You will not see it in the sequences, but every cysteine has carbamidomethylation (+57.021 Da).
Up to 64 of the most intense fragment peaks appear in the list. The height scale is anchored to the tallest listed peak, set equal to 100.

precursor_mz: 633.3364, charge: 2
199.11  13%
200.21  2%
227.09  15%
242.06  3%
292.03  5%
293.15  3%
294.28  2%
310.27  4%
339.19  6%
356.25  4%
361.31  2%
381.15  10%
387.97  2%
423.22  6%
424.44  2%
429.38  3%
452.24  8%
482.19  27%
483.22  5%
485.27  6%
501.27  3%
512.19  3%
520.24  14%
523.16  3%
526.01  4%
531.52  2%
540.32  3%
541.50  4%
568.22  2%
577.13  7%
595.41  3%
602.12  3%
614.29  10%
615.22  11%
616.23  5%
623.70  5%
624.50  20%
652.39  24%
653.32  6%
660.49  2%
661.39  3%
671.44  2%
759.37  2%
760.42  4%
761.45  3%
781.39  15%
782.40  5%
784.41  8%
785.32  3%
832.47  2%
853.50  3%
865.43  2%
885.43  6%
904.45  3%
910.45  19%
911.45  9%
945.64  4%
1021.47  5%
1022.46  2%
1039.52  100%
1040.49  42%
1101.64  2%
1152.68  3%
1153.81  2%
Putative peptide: IIEEEGITSFK (99%)
Modified residues: none
Calculated mass: 1264.6551 Da
Precursor error: +2.5 ppm
Matched intensity: 73%
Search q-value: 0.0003
Protein: Dihydropyrimidinase (HNR31_002871, A0A7V9Z8T4)
Protein's organism: Thermaerobacillus caldiproteolyticus
Order not shown by the fragments: S9-K11
Assignments:
y3 381.15
y4 482.19
y5 595.41
y6 652.39
y7 781.39
y8 910.45
y9 1039.52
y9++ 520.24
y10 1152.68
b2 227.09
b3 356.25
b4 485.27
b5 614.29
b6 671.44
b7 784.41
b8 885.43
y9-H2O 1021.47
a2 199.11
precursor-H2O++ 624.50
y4 iso1 483.22
y7 iso1 782.40
b7 iso1 785.32
y8 iso1 911.45
y9 iso1 1040.49
y10 iso1 1153.81

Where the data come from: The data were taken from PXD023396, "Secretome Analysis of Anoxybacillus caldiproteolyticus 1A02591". Derived from Thermaerobacillus caldiproteolyticus. Recorded for this sample: strain: 1A02591; material: culture supernatant (secretome); medium: casein medium (0.3% casein, 0.2% yeast extract, artificial seawater, pH 7.5); time: 12 h growth at 55°C; extract: TCA/acetone precipitated proteins, trypsin digest; genome: JAEILW000000000. Proteins were cut into peptides with trypsin. Fragment spectra were generated by CID and measured on LTQ Orbitrap Elite. Expect fragment mass errors of up to 0.5 m/z.